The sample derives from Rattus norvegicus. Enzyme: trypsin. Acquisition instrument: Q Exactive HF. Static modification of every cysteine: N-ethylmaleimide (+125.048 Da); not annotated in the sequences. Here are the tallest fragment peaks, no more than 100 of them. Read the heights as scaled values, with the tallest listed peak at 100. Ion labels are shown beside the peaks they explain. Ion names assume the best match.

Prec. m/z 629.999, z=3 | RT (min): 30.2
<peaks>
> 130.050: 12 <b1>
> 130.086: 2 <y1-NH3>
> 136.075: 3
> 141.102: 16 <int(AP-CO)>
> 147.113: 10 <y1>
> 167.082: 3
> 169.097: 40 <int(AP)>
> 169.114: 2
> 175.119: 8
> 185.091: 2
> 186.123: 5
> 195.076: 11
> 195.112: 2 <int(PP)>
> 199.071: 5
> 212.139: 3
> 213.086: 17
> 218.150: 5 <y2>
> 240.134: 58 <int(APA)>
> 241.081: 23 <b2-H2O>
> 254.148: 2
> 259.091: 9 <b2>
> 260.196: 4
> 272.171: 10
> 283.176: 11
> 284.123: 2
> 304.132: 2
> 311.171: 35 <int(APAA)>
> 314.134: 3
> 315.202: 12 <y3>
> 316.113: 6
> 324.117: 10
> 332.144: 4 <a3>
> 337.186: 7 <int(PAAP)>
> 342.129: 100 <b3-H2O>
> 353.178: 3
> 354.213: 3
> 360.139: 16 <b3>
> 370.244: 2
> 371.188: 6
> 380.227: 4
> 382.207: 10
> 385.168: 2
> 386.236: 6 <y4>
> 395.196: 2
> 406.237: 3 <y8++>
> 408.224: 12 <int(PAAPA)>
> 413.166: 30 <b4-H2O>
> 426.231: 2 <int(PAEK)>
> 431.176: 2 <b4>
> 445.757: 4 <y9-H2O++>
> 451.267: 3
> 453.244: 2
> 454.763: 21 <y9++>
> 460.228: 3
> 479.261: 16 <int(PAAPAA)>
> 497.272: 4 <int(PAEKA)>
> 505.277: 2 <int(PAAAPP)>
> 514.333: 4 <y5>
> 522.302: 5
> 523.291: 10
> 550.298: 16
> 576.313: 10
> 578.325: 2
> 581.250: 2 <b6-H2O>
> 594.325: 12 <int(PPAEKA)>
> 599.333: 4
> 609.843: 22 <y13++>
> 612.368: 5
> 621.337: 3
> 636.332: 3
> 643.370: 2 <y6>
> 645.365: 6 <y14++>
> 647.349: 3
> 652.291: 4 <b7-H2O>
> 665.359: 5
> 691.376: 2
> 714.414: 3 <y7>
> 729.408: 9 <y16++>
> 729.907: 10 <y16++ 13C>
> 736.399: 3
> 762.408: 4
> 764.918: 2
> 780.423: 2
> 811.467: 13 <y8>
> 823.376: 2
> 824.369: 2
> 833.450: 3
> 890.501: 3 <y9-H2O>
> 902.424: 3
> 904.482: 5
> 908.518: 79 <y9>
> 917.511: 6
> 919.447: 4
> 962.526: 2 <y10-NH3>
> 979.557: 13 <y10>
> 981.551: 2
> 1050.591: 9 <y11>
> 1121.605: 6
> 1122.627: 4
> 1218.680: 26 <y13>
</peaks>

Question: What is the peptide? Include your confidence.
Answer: (+42.01)-SETAPAAPAAAPPAEKAPAK (confidence 99%)

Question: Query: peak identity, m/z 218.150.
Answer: The ion at m/z 218.150 is y2, corresponding to the last 2 residues (AK), charge 1+.

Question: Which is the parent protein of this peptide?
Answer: H1.2 linker histone, cluster member (H1f2, A0A0G2K654), residues 2 to 21.

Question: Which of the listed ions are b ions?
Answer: b1, b2, b3 and b4.